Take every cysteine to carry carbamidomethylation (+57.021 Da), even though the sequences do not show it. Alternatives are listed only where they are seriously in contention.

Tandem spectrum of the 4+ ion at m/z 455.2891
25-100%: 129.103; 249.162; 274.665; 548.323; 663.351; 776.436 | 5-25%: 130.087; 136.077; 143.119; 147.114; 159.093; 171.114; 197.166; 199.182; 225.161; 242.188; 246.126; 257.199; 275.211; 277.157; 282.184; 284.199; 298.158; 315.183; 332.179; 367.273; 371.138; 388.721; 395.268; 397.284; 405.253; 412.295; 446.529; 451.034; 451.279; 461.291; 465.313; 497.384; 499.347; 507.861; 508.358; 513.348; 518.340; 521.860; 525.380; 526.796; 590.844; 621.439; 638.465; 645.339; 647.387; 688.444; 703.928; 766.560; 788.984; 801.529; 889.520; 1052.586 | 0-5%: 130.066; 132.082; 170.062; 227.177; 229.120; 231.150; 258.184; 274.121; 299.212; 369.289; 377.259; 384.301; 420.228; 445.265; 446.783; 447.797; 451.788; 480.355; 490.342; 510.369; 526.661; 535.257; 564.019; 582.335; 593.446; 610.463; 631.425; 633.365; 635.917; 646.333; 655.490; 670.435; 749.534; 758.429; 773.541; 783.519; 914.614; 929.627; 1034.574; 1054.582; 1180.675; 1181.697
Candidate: KLGLLLKYILDSWKK
Conf.: secure
Modifications: none | Formula: C89H148N20O20 | Calculated monoisotopic mass: 1817.1179 Da | Precursor error: +5.2 ppm | Matched intensity: 80% | Source protein: Interferon-inducible GTPase 5 (IRGC, Q6NXR0) | Protein positions: 443-457 | Observed mass: 1817.127 Da
Annotated peaks:
y1-H2O: 129.10
y1-NH3: 130.09
immonium Y: 136.08
LG-CO internal: 143.12
y1: 147.11
immonium W: 159.09
LG internal: 171.11
LL-CO internal: 199.18
b2-NH3: 225.16
LL internal: 227.18
LD internal: 229.12
y3^2: 231.15
b2: 242.19
SW-CO internal: 246.13
YI-CO internal: 249.16
y2-H2O: 257.20
y2-NH3: 258.18
SW internal: 274.12
y4^2: 274.67
y2: 275.21
YI internal: 277.16
b3-NH3: 282.18
LGL internal: 284.20
b3: 299.21
WK internal: 315.18
y5^2: 332.18
a4: 384.30
y6^2: 388.72
b4-NH3: 395.27
LGLL internal: 397.28
LKY internal: 405.25
b4: 412.30
y7^2: 445.27
parent-NH3^4: 451.03
y3: 461.29
b8^2: 465.31
a5: 497.38
b5-NH3: 508.36
b9-NH3^2: 513.35
LLKY internal: 518.34
b9^2: 521.86
b5: 525.38
y8^2: 526.80
y4: 548.32
y14^3: 564.02
y9-NH3^2: 582.34
y9^2: 590.84
b6-NH3: 621.44
b11^2: 635.92
b6: 638.47
y5-H2O: 645.34
y10^2: 647.39
y5: 663.35
y11^2: 703.93
b7-NH3: 749.53
y6-H2O: 758.43
b7: 766.56
y6: 776.44
y13^2: 788.98
y7: 889.52
b8: 929.63
y8-H2O: 1034.57
y8: 1052.59
y9: 1180.68

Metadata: The biological material was derived from Homo sapiens. The proteins were cleaved with trypsin. MS2 fragmentation method: HCD.